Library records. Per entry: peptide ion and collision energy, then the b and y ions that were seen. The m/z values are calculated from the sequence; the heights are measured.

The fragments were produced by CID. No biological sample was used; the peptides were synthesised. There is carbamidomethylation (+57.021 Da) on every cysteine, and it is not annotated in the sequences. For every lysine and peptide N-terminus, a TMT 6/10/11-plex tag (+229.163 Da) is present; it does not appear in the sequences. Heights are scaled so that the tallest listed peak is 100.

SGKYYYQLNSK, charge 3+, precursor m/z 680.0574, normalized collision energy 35
(289.179 2) "y(3)^2"|(317.202 3) "b(1)"|(366.244 12) "b(3)^2"|(374.224 2) "b(2)"|(376.276 20) "y(1)"
(447.776 27) "b(4)^2"|(463.308 34) "y(2)"|(491.282 1) "y(6)^2"|(529.308 80) "b(5)^2"|(572.814 1) "y(7)^2"
(577.351 69) "y(3)"|(610.839 100) "b(6)^2"|(654.345 4) "y(8)^2"|(674.869 19) "b(7)^2"|(690.435 45) "y(4)"
(731.482 76) "b(3)"|(788.432 47) "b(9)^2"|(818.493 31) "y(5)"|(831.948 11) "b(10)^2"|(832.974 15) "y(9)^2"
(861.485 12) "y(10)^2"|(894.545 4) "b(4)"|(981.557 24) "y(6)"|(1057.608 9) "b(5)"|(1144.620 8) "y(7)"
(1220.672 7) "b(6)"|(1307.683 5) "y(8)"|(1348.730 3) "b(7)"

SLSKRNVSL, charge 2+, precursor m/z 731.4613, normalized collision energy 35
(317.202 8) "b(1)"|(318.202 1) "y(3)"|(430.286 5) "b(2)"|(432.245 1) "y(4)"|(437.792 4) "b(4)^2"
(473.306 2) "y(6)^2"|(515.842 22) "b(5)^2"|(516.822 3) "y(7)^2"|(517.318 5) "b(3)"|(572.864 23) "b(6)^2"
(573.364 64) "y(8)^2"|(588.346 6) "y(5)"|(622.398 31) "b(7)^2"|(665.914 100) "b(8)^2"|(874.576 4) "b(4)"
(945.604 4) "y(6)"|(1032.636 11) "y(7)"|(1144.720 1) "b(6)"|(1145.720 13) "y(8)"

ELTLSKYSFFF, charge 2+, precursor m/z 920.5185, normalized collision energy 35
(313.155 2) "y(2)"|(359.213 14) "b(1)"|(472.297 11) "b(2)"|(534.292 2) "y(6)^2"|(547.255 1) "y(4)"
(565.863 14) "b(6)^2"|(573.345 14) "b(3)"|(634.350 1) "y(8)^2"|(647.395 28) "b(7)^2"|(684.874 1) "y(9)^2"
(686.429 10) "b(4)"|(690.911 54) "b(8)^2"|(710.318 2) "y(5)"|(741.416 8) "y(10)^2"|(764.445 67) "b(9)^2"
(773.461 12) "b(5)"|(837.979 100) "b(10)^2"|(1067.576 8) "y(6)"|(1130.719 3) "b(6)"|(1154.608 19) "y(7)"
(1267.692 8) "y(8)"|(1293.782 3) "b(7)"|(1368.740 11) "y(9)"|(1481.824 9) "y(10)"

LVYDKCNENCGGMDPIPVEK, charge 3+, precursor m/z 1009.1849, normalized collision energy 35
(343.254 4) "b(1)"|(351.223 1) "y(4)^2"|(376.276 14) "y(1)"|(442.323 4) "b(2)"|(456.292 1) "y(6)^2"
(505.318 7) "y(2)"|(513.805 2) "y(7)^2"|(539.339 2) "b(5)^2"|(604.387 3) "y(3)"|(605.386 3) "b(3)"
(619.354 2) "b(6)^2"|(636.347 1) "y(10)^2"|(676.376 4) "b(7)^2"|(701.440 54) "y(4)"|(720.413 18) "b(4)"
(740.897 4) "b(8)^2"|(797.919 4) "b(9)^2"|(814.524 4) "y(5)"|(837.905 1) "y(13)^2"|(877.934 5) "b(10)^2"
(894.927 2) "y(14)^2"|(906.445 5) "b(11)^2"|(911.576 54) "y(6)"|(934.955 11) "b(12)^2"|(974.942 4) "y(15)^2"
(1000.476 8) "b(13)^2"|(1026.603 4) "y(7)"|(1057.989 100) "b(14)^2"|(1077.671 1) "b(5)"|(1106.516 7) "b(15)^2"
(1153.571 11) "y(16)^2"|(1157.644 2) "y(8)"|(1163.057 25) "b(16)^2"|(1211.084 1) "y(17)^2"|(1211.584 4) "b(17)^2"
(1214.665 2) "y(9)"|(1237.702 1) "b(6)"|(1261.118 1) "b(18)^2"|(1271.687 3) "y(10)"|(1292.616 3) "y(18)^2"
(1325.639 3) "b(19)^2"|(1342.150 3) "y(19)^2"|(1351.744 1) "b(7)"|(1431.717 2) "y(11)"|(1480.787 1) "b(8)"
(1545.760 2) "y(12)"|(1594.830 1) "b(9)"